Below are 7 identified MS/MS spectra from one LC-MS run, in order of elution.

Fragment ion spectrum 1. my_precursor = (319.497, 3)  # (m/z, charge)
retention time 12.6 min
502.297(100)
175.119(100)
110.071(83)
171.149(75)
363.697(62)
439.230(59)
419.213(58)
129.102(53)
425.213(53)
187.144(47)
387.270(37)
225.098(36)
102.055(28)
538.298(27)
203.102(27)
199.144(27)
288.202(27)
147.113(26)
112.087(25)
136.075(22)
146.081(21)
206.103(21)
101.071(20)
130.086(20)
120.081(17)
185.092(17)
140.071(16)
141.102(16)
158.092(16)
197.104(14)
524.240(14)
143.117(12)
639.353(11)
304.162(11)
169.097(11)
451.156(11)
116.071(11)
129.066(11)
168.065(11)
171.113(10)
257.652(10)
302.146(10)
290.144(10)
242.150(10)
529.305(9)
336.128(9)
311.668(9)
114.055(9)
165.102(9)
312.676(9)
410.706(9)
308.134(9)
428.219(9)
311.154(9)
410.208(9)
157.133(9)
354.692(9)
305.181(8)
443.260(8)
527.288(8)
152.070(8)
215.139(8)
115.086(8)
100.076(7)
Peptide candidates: {"TESHDVLR": 0.99}
Modifications: none
Formula: C39H65N13O15
Peak identities:
y4: 502.297
y1: 175.119
immonium H: 110.071
y6++: 363.697
y7-H2O++: 419.213
y3: 387.270
immonium E: 102.055
a2: 203.102
y2: 288.202
immonium R-NH3: 112.087
y1-NH3: 158.092
y5: 639.353
y5-NH3++: 311.668
y7++: 428.219
y6-H2O++: 354.692

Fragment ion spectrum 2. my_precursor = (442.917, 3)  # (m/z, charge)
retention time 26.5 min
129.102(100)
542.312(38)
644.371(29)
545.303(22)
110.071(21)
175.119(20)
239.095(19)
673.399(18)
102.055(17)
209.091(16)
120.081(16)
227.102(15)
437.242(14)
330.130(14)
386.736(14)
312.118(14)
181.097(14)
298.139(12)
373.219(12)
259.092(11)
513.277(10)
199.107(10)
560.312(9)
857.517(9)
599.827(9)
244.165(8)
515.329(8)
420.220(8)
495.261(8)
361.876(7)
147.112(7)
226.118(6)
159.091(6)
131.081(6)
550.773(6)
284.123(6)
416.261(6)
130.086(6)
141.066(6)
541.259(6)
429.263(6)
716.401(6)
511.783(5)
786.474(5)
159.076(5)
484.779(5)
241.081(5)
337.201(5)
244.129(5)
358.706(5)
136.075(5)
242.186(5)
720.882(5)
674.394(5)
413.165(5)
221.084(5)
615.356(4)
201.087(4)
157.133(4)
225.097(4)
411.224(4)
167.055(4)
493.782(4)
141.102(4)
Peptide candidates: {"KDPEAIKEQIR": 0.99}
Modifications: none
Formula: C57H99N17O19
Protein: Wbp11/ELF5/Saf1 N-terminal domain-containing protein (AXG93_40s1150, A0A176WBL2)
Peak identities:
y9++: 542.312
y4: 545.303
y1: 175.119
y5: 673.399
immonium E: 102.055
b2-NH3: 227.102
precursor-NH3+++: 437.242
PEA internal: 298.139
y7: 857.517
y10++: 599.827
y9+++: 361.876
b2-H2O: 226.118
y3: 416.261
b5: 541.259
y7++: 429.263
y6: 786.474
y8-H2O++: 484.779
y5++: 337.201
b2: 244.129
DPEA internal: 413.165
PEAI internal: 411.224
y8++: 493.782

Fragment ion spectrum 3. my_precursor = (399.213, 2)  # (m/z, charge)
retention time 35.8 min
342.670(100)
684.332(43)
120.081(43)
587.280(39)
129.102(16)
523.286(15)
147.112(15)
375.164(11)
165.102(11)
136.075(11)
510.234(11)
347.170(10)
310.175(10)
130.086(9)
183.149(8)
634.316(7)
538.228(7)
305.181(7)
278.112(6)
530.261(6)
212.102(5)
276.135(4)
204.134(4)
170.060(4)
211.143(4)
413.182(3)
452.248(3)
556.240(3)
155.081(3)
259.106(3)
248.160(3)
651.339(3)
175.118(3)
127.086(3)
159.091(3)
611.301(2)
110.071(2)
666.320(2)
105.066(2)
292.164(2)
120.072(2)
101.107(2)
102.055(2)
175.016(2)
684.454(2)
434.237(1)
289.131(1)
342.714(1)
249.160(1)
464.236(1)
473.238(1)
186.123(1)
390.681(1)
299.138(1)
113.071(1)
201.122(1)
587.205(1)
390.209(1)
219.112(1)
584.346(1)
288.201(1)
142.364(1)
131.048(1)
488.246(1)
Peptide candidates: {"LPGGYYK": 0.99}
Modifications: none
Formula: C39H56N8O10
Protein: AMP-dependent synthetase/ligase domain-containing protein (AXG93_333s1060, A0A176VUG2)
Peak identities:
y6++: 342.670
y6: 684.332
y5: 587.280
y1-H2O: 129.102
y1: 147.112
PGGY internal: 375.164
immonium Y: 136.075
y2: 310.175
y1-NH3: 130.086
a2: 183.149
PGGYY internal: 538.228
GGY internal: 278.112
y4: 530.261
PGG internal: 212.102
b2: 211.143
PG internal: 155.081
PG-CO internal: 127.086
y2-H2O: 292.164
immonium K: 101.107
y3: 473.238
precursor-H2O++: 390.209
b5: 488.246

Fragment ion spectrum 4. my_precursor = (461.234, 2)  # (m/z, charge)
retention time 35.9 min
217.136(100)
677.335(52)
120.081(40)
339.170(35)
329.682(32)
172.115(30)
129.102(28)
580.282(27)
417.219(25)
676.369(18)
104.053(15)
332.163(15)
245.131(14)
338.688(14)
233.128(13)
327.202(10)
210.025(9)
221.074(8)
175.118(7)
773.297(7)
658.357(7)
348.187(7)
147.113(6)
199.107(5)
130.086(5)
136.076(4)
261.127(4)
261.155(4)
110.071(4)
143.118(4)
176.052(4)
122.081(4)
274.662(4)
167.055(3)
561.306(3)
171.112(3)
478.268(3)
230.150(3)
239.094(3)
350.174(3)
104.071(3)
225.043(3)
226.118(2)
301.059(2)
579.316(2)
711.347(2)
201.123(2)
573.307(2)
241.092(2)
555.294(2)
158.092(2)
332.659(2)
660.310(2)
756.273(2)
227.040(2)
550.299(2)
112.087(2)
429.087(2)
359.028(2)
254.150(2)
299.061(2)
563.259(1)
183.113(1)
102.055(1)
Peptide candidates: {"MIPYGNAR": 0.95}
Modifications: none
Formula: C40H64N12O11S
Protein: Gamma-interferon-inducible lysosomal thiol reductase (AXG93_4139s1100, A0A176VQE1)
Peak identities:
a2: 217.136
y6: 677.335
y6++: 339.170
y5: 580.282
y4: 417.219
immonium M: 104.053
b2: 245.131
y1: 175.118
immonium Y: 136.076
y1-NH3: 158.092
y6-NH3: 660.310
immonium R-NH3: 112.087
y5-NH3: 563.259

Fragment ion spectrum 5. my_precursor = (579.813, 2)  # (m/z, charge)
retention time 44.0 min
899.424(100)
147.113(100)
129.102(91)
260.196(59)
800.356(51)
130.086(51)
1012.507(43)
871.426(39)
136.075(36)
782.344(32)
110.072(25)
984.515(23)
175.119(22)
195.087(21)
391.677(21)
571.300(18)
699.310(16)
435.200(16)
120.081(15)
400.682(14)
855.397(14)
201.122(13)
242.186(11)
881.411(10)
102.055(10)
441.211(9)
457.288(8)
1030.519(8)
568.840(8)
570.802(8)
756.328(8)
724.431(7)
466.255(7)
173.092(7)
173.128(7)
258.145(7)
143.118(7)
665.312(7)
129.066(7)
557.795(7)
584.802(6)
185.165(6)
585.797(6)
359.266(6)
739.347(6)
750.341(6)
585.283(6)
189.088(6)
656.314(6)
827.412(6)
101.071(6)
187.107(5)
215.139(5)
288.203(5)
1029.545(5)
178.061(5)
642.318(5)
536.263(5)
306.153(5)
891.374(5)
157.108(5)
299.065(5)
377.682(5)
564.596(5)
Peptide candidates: {"RYDTYTVLK": 0.99}
Modifications: none
Formula: C53H83N13O16
Peak identities:
b7: 899.424
y1: 147.113
y1-H2O: 129.102
y2: 260.196
b6: 800.356
y1-NH3: 130.086
b8: 1012.507
a7: 871.426
immonium Y: 136.075
b6-H2O: 782.344
a8: 984.515
b6-H2O++: 391.677
precursor-NH3++: 571.300
b5: 699.310
b3: 435.200
b6++: 400.682
TV internal: 201.122
y2-H2O: 242.186
b7-H2O: 881.411
b7-H2O++: 441.211
precursor-H2O++: 570.802
y6: 724.431
TV-CO internal: 173.128
y3: 359.266

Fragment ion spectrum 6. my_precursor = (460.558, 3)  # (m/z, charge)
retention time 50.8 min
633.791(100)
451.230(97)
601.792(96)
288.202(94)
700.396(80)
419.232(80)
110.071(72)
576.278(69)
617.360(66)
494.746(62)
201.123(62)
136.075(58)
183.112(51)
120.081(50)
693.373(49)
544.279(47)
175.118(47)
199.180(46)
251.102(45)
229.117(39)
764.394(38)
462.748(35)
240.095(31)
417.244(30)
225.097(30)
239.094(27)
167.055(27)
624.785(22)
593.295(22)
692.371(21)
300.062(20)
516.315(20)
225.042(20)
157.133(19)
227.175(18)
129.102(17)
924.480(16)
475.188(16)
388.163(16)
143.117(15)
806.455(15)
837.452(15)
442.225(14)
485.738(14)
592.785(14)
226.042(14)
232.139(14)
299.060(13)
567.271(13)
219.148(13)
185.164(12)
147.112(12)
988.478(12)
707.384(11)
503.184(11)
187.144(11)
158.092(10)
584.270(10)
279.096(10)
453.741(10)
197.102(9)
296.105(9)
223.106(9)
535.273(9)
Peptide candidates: {"LDYSHM[Oxidation]TVELR": 0.99}
Modifications: oxidation on M6
Formula: C59H94N16O20S
Peak identities:
y10++: 633.791
y7++: 451.230
y10-CH4SO++: 601.792
y2: 288.202
y6-CH4SO: 700.396
y7-CH4SO++: 419.232
immonium H: 110.071
y9++: 576.278
y5: 617.360
y8++: 494.746
a2: 201.123
immonium Y: 136.075
y9-CH4SO++: 544.279
y1: 175.118
YS internal: 251.102
b2: 229.117
y6: 764.394
y8-CH4SO++: 462.748
y3: 417.244
SH internal: 225.097
y10-H2O++: 624.785
y4: 516.315
YSH internal: 388.163
y7-CH4SO: 837.452
y7-H2O++: 442.225
y8-H2O++: 485.738
y9-H2O++: 567.271
y8: 988.478
DYSH internal: 503.184
y1-NH3: 158.092
DY internal: 279.096
SH-CO internal: 197.102
YS-CO internal: 223.106

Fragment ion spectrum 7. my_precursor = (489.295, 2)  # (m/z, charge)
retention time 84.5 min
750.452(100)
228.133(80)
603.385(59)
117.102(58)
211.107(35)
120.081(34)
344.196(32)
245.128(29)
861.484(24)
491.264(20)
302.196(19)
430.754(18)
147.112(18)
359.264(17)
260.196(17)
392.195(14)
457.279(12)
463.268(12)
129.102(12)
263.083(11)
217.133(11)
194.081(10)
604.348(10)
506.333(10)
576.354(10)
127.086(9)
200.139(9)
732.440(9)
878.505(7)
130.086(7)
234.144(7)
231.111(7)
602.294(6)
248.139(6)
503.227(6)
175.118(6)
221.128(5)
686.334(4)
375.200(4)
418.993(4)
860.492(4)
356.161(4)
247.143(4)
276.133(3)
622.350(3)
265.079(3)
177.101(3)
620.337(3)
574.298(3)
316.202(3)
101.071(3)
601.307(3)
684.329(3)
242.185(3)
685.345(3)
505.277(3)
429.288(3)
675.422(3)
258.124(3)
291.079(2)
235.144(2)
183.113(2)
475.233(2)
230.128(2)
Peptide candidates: {"VQFPFVLK": 0.99}
Modifications: none
Formula: C50H76N10O10
Protein: Dymeclin (AXG93_786s1000, A0A176WKD3)
Peak identities:
y6: 750.452
b2: 228.133
y5: 603.385
b2-NH3: 211.107
immonium F: 120.081
PFV internal: 344.196
FP internal: 245.128
y7-NH3: 861.484
FPFV internal: 491.264
y5++: 302.196
y1: 147.112
y3: 359.264
y2: 260.196
FPF internal: 392.195
PFVL internal: 457.279
y1-H2O: 129.102
FP-CO internal: 217.133
y4: 506.333
a2: 200.139
y7: 878.505
y1-NH3: 130.086
b5-NH3: 602.294
QF-CO internal: 248.139
b3: 375.200
FV internal: 247.143
QF internal: 276.133
immonium Q: 101.071
b5-H2O: 601.307
y2-H2O: 242.185

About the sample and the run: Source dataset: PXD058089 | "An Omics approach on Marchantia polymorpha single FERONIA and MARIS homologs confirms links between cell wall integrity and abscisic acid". The sample was taken from Marchantia polymorpha. The proteins underwent trypsin digestion. Spectra from Q Exactive Plus, fragmentation method HCD.